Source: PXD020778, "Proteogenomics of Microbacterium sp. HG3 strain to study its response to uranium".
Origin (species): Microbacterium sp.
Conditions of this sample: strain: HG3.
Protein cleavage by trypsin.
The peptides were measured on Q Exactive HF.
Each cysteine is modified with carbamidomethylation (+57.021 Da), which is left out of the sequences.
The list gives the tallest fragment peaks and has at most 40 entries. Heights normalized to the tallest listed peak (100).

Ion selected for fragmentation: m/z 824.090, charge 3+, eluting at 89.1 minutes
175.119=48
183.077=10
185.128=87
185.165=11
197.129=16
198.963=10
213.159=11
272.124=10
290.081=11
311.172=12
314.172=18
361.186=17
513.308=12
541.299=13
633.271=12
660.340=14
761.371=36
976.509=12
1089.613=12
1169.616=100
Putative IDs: {"ALEAGVPVFCEKPLAIDLADADR": "90%"}
Mods: only the fixed ones; Molecular formula: C109H176N28O35S; Cleavages seen: 7 of 22; Precursor neutral mass: 2469.248 Da
Fragment ions: y1 = 175.12, y3 = 361.19, y6 = 660.34, y11 = 1169.62, b2 = 185.13, b3 = 314.17, b6 = 541.30, a6 = 513.31, int. VP = 197.13, int. CE = 290.08, int. PVFCE = 633.27, int. PVFCEK = 761.37